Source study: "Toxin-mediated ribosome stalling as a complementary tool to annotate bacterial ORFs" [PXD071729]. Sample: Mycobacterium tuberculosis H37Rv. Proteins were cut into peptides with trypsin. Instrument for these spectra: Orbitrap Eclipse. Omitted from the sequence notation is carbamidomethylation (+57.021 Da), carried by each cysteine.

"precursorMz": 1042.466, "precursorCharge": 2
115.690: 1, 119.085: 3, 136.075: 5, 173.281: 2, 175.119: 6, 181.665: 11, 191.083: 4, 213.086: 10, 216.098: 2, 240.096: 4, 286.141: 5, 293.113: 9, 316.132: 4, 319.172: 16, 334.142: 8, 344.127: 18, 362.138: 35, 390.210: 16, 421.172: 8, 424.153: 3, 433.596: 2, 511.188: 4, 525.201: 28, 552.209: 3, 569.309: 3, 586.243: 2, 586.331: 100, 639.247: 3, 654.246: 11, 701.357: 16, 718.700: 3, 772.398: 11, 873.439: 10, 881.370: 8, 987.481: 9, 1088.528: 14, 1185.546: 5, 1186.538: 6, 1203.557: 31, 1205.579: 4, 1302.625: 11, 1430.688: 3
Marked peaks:
y1	175.119
y3	319.172
y4	390.210
y6	586.331
y7	701.357
y8	772.398
y9	873.439
y10	987.481
y11	1088.528
y12	1203.557
y13	1302.625
y14	1430.688
b3	362.138
b4	525.201
b5	654.246
b7	881.370
y6-NH3	569.309
y12-H2O	1185.546
y12-NH3	1186.538
b2-H2O	213.086
b3-H2O	344.127
a3	334.142
int(TN)	216.098
int(YE)	293.113
int(YEQ)	421.172
int(MYE)	424.153
int(SMYE)	511.188
int(MYEQ)	552.209
imm. Y	136.075
Leading candidate: [Acetyl]-TSMYEQVDTNTADPVAGSR
Probability: 0.99
Modified residues: acetylation on the N-terminus; Calculated mass: 2082.9164 Da; Share of listed intensity explained: 90%; Bond coverage: 14 of 18; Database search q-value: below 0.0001; Source protein: Conserved protein (Rv3075c, I6YF40); Location: 2-20